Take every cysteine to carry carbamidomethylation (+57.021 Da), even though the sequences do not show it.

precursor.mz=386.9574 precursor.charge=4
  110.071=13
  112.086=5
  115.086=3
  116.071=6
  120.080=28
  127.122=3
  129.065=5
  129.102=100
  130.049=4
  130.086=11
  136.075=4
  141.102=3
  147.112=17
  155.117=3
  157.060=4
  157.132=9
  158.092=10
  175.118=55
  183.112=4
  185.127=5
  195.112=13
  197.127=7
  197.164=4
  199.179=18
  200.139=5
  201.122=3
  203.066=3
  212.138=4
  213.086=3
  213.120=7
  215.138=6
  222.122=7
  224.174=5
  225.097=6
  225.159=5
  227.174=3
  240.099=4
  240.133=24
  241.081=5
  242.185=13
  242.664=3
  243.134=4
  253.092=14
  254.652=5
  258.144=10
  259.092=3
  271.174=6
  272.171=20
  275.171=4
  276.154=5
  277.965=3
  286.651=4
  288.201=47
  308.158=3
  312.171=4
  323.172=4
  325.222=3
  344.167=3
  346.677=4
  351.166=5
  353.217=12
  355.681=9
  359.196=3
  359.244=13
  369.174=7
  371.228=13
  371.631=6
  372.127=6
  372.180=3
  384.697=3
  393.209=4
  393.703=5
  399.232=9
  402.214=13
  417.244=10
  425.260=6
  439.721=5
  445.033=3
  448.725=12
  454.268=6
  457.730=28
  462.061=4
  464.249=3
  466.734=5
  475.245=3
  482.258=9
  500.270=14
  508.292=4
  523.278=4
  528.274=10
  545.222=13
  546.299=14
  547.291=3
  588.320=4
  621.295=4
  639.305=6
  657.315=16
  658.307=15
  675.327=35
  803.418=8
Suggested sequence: KLEELEKEEELR
Match confidence: 0.99
Matched intensity: 38%; Bond coverage: 9 of 11; Organism: Homo sapiens; Order not shown by the fragments: K1-L2
Peaks accounted for: immonium R-NH3 = 112.086; y1-NH3 = 158.092; y1 = 175.118; b2-H2O = 224.174; b2-NH3 = 225.159; b2 = 242.185; y2-NH3 = 271.174; y2 = 288.201; b3-H2O = 353.217; b3 = 371.228; y6-H2O^2+ = 393.209; y6-NH3^2+ = 393.703; y3-H2O = 399.232; y6^2+ = 402.214; y3 = 417.244; y7-H2O^2+ = 457.730; y7^2+ = 466.734; b4-H2O = 482.258; b4 = 500.270; y8^2+ = 523.278; y4-H2O = 528.274; y5-H2O = 657.315; y5-NH3 = 658.307; y5 = 675.327; y6 = 803.418

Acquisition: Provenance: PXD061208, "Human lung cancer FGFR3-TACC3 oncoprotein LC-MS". Taxon: Homo sapiens. RIPA lysis, anti-FLAG M2 bead immunoprecipitation, FASP trypsin digestion; nanoLC (C18, 60 min gradient) on Orbitrap Exploris 480 with FAIMS (-40/-60 V), DDA HCD, label-free. The sample: strain: A549; material: cell lysate immunoprecipitate; genotype: FGFR3 overexpression; extract: anti-FLAG immunoprecipitation. Digestion protease: trypsin. Setup: Orbitrap Exploris 480, HCD.